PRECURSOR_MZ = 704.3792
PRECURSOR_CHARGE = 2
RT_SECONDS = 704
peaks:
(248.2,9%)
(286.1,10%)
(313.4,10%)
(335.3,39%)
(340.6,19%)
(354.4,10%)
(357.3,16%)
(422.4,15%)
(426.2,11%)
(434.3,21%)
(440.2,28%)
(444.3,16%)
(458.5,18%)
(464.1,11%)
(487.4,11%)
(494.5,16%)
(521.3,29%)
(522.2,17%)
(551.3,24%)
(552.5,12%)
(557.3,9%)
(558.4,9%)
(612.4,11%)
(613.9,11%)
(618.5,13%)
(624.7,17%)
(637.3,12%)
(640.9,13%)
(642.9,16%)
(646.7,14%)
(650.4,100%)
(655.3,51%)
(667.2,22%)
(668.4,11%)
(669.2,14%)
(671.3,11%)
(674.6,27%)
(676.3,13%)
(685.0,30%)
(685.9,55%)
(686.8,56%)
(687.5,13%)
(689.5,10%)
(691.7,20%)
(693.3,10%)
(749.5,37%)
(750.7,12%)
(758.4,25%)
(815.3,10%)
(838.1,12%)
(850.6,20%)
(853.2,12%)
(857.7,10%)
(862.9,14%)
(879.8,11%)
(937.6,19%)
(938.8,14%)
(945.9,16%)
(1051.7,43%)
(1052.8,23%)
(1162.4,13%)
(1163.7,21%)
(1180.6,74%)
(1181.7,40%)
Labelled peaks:
551.3: y5
650.4: y6 +V
749.5: y7 +V
850.6: y8 +T
937.6: y9 +S
1051.7: y10 +N
1180.6: y11 +E
655.3: y12++ +K
357.3: b3 +VKE
758.4: b7
857.7: b8 +V
750.7: y7 iso1
1052.8: y10 iso1
1181.7: y11 iso1
Putative peptide: VKENSTVVSTSTR
Est. probability: 0.99
Alternative assignments: none
Calculated monoisotopic mass: 1406.7365 Da; Backbone bonds with an ion: 8 of 12; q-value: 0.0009

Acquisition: The sample: organism: Thraustochytrium sp; strain: ATCC 26185; material: cells; treatment: NaCl 0 g/L. The peptides come from proteins digested with trypsin. Tandem mass spectra were obtained by CID. Expect fragment mass errors of up to 0.5 m/z.